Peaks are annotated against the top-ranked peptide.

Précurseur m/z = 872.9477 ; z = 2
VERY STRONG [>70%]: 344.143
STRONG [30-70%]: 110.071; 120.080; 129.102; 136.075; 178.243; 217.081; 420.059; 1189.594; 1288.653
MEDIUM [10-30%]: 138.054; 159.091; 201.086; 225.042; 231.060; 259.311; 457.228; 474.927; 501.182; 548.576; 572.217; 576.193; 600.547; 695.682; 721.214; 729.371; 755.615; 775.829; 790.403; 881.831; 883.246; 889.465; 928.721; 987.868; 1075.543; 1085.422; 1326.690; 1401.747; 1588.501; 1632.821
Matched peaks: {"790.403": "y7", "889.465": "y8", "1075.543": "y9", "1189.594": "y10", "1288.653": "y11", "1401.747": "y12", "231.060": "b2", "344.143": "b3", "457.228": "b4", "1326.690": "b11", "201.086": "y2-H2O", "159.091": "imm W"}
Putative peptide: DDIIVNWVNRTLSEA, probability 99%
Mods: none | Elemental formula: C76H121N21O26 | Precursor error: +1.0 ppm | Backbone bonds with an ion: 8 of 14 | Protein: Plastin-3 (PLS3, P13797) | Protein positions: 521-535 | Order not fixed by the main ion series: N9-T11, L12-A15

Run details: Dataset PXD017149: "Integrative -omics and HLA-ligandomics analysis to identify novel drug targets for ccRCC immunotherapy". Sample: Homo sapiens. Experimental condition: material: tumor tissue; clinical group: clear cell renal cell carcinoma; extract: HLA class II peptides (Tü39 and L243 immunoprecipitation). A protease was not used on the sample before the peptides were measured. How were the spectra acquired? On LTQ Orbitrap, using HCD.